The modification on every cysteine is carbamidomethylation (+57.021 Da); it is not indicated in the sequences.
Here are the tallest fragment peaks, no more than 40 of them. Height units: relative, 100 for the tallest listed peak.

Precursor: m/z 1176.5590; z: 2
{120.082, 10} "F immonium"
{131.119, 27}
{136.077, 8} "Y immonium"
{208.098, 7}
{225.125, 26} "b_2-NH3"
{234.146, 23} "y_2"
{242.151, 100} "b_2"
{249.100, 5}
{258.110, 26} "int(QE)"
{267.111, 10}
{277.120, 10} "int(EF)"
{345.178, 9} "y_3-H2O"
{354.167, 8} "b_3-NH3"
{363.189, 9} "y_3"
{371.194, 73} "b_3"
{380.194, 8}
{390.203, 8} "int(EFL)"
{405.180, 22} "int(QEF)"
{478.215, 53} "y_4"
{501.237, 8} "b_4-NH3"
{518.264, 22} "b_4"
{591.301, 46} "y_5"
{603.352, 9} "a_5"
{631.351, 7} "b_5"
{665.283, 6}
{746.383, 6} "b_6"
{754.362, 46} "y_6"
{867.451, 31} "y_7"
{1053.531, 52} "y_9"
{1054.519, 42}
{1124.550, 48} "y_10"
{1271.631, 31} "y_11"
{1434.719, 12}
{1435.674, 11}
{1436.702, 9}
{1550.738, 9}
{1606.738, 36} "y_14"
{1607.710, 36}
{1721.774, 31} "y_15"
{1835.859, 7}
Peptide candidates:
1. LQEFLDGDYFAGELYLDESK | firm
Chemical formula: C108H154N22O37
Bonds covered: 14 of 19
Protein match: Prostamide/prostaglandin F synthase (PRXL2B, Q8TBF2)
Protein's organism: Homo sapiens
Precursor neutral mass: 2351.103 Da
Residues the ladder does not order: L1-Q2, G7-Y9, G12-E13, S19-K20

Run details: The material is from Homo sapiens. Fragmentation = HCD.